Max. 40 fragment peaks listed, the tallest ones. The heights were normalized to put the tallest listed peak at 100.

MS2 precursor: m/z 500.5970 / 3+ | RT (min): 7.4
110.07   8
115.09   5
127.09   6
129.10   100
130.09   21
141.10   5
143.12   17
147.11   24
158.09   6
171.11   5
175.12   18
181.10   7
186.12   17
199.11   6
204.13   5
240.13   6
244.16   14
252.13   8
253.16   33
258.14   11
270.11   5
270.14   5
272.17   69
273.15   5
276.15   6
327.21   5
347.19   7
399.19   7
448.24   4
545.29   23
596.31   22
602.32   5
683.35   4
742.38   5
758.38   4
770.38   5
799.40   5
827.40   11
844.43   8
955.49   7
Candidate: [+57.0215]-IRPGDSSGKPTAEK
How sure: 80%
Alternatives: none in contention
Precursor neutral mass: 1498.769 Da
Labelled peaks:
m/z 129.10: y1-H2O
m/z 130.09: y1-NH3
m/z 143.12: a1
m/z 147.11: y1
m/z 171.11: b1
m/z 252.13: internal PTA-H2O
m/z 258.14: y2-H2O
m/z 270.11: internal PGD
m/z 270.14: internal PTA
m/z 273.15: y5 2+
m/z 276.15: y2
m/z 327.21: b2
m/z 347.19: y3
m/z 399.19: internal PTAE
m/z 448.24: y4
m/z 545.29: y5
m/z 596.31: b5
m/z 683.35: b6
m/z 742.38: a7
m/z 770.38: b7
m/z 799.40: a8
m/z 827.40: b8
m/z 955.49: b9

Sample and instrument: Proteolysis was carried out with trypsin. How were the spectra acquired? On Q Exactive HF, using HCD.